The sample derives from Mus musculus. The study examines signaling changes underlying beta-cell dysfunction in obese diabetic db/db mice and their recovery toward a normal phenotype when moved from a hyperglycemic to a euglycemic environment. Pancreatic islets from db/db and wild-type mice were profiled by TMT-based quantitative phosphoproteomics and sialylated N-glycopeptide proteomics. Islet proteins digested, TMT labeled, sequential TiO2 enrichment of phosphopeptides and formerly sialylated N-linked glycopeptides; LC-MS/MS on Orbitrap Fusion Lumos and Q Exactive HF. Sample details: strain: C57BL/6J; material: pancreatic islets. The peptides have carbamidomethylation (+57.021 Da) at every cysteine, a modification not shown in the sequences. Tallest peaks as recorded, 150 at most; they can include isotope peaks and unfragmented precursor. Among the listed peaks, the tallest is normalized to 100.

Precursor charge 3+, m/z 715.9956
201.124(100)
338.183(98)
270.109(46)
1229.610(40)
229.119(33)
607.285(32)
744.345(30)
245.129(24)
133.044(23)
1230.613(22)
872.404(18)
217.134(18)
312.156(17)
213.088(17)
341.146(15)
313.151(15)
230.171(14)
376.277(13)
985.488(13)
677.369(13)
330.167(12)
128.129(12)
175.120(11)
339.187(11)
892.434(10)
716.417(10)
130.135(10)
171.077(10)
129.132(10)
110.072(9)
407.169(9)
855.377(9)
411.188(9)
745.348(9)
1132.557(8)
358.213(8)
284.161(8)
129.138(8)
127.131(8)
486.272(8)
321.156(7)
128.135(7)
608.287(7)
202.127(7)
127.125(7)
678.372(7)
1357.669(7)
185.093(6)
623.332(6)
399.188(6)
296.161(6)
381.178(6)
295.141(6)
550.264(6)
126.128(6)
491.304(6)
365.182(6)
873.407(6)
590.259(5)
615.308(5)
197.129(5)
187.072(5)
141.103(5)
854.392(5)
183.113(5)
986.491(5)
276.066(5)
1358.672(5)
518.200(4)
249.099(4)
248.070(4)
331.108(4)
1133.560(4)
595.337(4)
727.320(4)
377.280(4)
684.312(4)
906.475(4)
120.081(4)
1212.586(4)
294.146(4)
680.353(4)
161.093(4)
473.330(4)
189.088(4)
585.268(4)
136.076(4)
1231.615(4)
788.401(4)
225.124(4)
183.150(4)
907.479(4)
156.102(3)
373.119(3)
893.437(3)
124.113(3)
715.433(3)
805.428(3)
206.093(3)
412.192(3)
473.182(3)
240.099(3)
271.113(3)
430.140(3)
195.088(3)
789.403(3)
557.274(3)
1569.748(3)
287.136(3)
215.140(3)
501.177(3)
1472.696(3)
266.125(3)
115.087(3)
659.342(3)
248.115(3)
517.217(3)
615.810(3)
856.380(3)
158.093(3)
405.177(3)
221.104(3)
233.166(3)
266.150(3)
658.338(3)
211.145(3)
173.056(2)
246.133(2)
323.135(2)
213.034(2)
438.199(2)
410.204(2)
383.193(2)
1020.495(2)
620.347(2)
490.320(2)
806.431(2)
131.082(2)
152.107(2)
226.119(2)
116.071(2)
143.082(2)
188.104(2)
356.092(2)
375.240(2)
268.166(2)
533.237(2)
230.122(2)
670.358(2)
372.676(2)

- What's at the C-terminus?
  R (arginine).

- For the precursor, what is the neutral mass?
  It is 2144.965 Da, since (m/z − 1.00728) × 3 gives that value.

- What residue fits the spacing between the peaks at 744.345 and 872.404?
  The peaks are 128.059 apart, matching glutamine (Q) with residue mass 128.059.

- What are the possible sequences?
  N[+0.9840]LTSCPDGAPFIQHGPDYR [0.99]

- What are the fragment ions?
  y1 = 175.120 | y2 = 338.183 | y4 = 550.264 | y5 = 607.285 | y6 = 744.345 | y6(2+) = 372.676 | y7 = 872.404 | y8 = 985.488 | y9 = 1132.557 | y10 = 1229.610 | y10(2+) = 615.308 | y12 = 1357.669 | y13 = 1472.696 | y14 = 1569.748 | b2 = 229.119 | b3 = 330.167 | y1-17 = 158.093 | y2-17 = 321.156 | y4-17 = 533.237 | y5-17 = 590.259 | y5-18(2+) = 295.141 | y6-17 = 727.320 | y7-18 = 854.392 | y7-17 = 855.377 | y10-17 = 1212.586 | b3-18 = 312.156 | b4-18 = 399.188 | a2 = 201.124 | internal-TS-28 = 161.093 | internal-TS-18 = 171.077 | internal-DG = 173.056 | internal-PD-28 = 185.093 | internal-TS = 189.088 | internal-HG = 195.088 | internal-LT-18 = 197.129 | internal-PD = 213.088 | internal-LT = 215.140 | internal-PF-28 = 217.134 | internal-GAP = 226.119 | internal-PF = 245.129 | internal-SC = 248.070 | internal-QH = 266.125 | internal-PDG = 270.109 | internal-PDGA = 341.146 | internal-PFI = 358.213 | internal-CPD = 373.119 | internal-HGPD = 407.169 | internal-CPDG = 430.140 | internal-PDGAP = 438.199 | internal-PFIQ = 486.272 | internal-PDGAPF = 585.268 | internal-PFIQH = 623.332 | internal-PFIQHG = 680.353 | immonium H = 110.072 | immonium F = 120.081 | immonium C(cam) = 133.044 | immonium Y = 136.076 | a2 13C = 202.127 | b2 13C = 230.122 | internal-PF 13C = 246.133 | internal-PDG 13C = 271.113 | y2 13C = 339.187 | y5 13C = 608.287 | y10(2+) 13C = 615.810 | y6 13C = 745.348 | y7-17 13C = 856.380 | y7 13C = 873.407 | y8 13C = 986.491 | y9 13C = 1133.560 | y10 13C = 1230.613 | y10 13C2 = 1231.615 | y12 13C = 1358.672

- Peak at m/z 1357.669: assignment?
  At m/z 1357.669 the ion is y12, which denotes the last 12 residues (GAPFIQHGPDYR), charge 1+.

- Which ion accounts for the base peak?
  Ion a2 is the peak at m/z 201.124: the first 2 residues (NL), charge 1+, minus CO.